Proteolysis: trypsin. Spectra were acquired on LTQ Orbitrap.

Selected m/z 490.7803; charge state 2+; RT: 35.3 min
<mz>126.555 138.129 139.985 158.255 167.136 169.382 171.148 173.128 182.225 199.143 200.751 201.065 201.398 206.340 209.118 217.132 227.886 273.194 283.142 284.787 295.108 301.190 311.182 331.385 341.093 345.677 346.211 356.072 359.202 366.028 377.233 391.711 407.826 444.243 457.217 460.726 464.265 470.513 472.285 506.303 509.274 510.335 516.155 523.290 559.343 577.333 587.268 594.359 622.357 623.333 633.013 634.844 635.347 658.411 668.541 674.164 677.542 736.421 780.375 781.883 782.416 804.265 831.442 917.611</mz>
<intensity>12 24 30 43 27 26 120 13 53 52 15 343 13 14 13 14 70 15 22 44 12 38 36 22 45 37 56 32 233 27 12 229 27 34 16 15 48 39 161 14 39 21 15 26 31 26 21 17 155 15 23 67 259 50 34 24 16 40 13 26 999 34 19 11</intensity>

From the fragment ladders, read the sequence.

Precursor: m/z 490.7803; charge: 2+; neutral mass: 979.546 Da.

For the y series, read from the C-terminus and start from water plus a proton (19.018):
y? 359.202: +340.184 = a gap of unknown composition
y? 472.285: +113.083 = L/I
y? 635.347: +163.062 = Y
y? 782.416: +147.069 = F
Difference between MH+ and the last y ion: 198.14 = perhaps V + V

From the N-terminus, the b series, with one proton (1.007) as its origin:
b2 199.143: +198.136 = perhaps V + V
b3 346.211: +147.068 = F
b4 509.274: +163.063 = Y
b5 622.357: +113.083 = L/I
Delta (MH+ - H2O - last b): 340.19 = a gap of unknown composition

Putting the steps together: (198.136 Da)FYL(340.184 Da). This is not a full sequence. Read L as L or I.

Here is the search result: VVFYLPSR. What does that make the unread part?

The gap of 198.136 is VV, calculated 198.137.
The gap of 340.184 is PSR, calculated 340.186.
The peptide's calculated mass is 979.549 Da.

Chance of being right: 95%
Ion assignments: 359.202 = y3 +PSR, 472.285 = y4 +L, 635.347 = y5 +Y, 782.416 = y6 +F, 391.711 = y6(2+), 199.143 = b2 +VV, 346.211 = b3 +F, 509.274 = b4 +Y, 622.357 = b5 +L, 171.148 = a2, 594.359 = a5, 523.290 = int(VFYL)